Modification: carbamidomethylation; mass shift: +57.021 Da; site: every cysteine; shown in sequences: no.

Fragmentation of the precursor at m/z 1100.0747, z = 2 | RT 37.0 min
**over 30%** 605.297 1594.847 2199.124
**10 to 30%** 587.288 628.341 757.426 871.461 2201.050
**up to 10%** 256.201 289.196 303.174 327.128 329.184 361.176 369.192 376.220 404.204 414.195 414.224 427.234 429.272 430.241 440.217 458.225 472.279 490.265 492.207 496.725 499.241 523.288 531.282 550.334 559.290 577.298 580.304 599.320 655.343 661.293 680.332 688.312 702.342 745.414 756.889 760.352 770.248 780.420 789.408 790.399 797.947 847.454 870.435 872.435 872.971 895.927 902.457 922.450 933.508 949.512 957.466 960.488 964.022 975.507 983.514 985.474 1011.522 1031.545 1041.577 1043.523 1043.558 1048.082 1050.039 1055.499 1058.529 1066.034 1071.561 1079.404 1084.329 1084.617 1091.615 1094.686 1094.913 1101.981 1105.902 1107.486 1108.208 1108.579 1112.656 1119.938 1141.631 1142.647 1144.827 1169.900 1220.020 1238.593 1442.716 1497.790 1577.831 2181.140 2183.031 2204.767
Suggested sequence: ADASLFPPASTPSSLPGLEVSR (confidence 90%)
Elemental formula: C97H155N25O33
Monoisotopic mass: 2198.1219 Da
Explained intensity: 60%
Species: Mus musculus
Peak labels: 327.128 is b4-H2O | 440.217 is b5-H2O | 458.225 is b5 | 490.265 is y4 | 577.298 is a6 | 587.288 is b6-H2O | 605.297 is b6 | 702.342 is b7 | 757.426 is y7 | 789.408 is y16-NH3++ | 870.435 is b9 | 871.461 is y17++ | 957.466 is b10 | 1058.529 is b11 | 1141.631 is y11 | 1442.716 is b15 | 1497.790 is y15 | 1577.831 is y16-NH3 | 1594.847 is y16 | 2199.124 is parent

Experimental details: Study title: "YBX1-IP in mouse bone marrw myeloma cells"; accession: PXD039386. Organism of origin: Mus musculus. Cell lysis, YBX1 immunoprecipitation, SDS-PAGE, in-gel reduction (DTT), alkylation (iodoacetamide) and trypsin digestion, peptide extraction with acetonitrile/formic acid; LC-MS/MS on Q Exactive HF. Conditions of this sample: material: bone marrow myeloma cells; treatment: immunoprecipitation with anti-YBX1 antibody; extract: YBX1 immunoprecipitate, in-gel trypsin digest. Enzyme used for proteolysis: trypsin. How were the spectra acquired? On Q Exactive HF, using CID.